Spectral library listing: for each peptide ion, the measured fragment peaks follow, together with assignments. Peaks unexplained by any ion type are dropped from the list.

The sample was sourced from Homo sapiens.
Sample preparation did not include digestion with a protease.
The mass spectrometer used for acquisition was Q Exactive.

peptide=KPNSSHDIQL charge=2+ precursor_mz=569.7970
242.150 173 y2-H2O
243.133 135 y2-NH3
260.160 98 y2
495.241 36 b9-H2O^2
560.792 38 parent-H2O^2
638.253 59 internal-PNSSHD
651.320 60 b6
748.337 28 b7-H2O
749.322 111 b7-NH3
766.347 999 b7
851.435 337 a8
861.422 65 b8-H2O
862.407 74 b8-NH3
879.426 833 b8
979.494 113 a9
990.465 122 b9-NH3
993.464 31 y9-NH3
1007.490 723 b9
1010.488 100 y9
Estimated confidence: very strong

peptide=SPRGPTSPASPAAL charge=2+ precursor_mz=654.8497
185.091 55 b2
203.137 72 y2
240.133 130 internal-PAA
327.162 63 internal-ASPA
341.192 174 b3
371.226 234 y4
460.735 103 b10-H2O^2
544.774 90 b12-H2O^2
554.284 36 y12-NH3^2
589.296 155 b13^2
626.346 122 y7
683.348 113 b7
851.433 313 b9
910.465 130 a10
938.461 999 b10
1106.546 325 b12
Estimated confidence: very strong

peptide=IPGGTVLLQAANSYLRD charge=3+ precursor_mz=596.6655
136.076 374 imm Y
183.150 102 a2
242.149 108 internal-LQ
403.230 107 y3
525.304 496 b6
566.293 169 y4
620.379 199 b7-H2O
638.387 999 b7
653.322 306 y5
750.338 210 y6-NH3
751.466 420 b8
767.365 781 y6
838.405 639 y7
879.530 157 b9
909.446 752 y8
1037.493 168 y9
Estimated confidence: very strong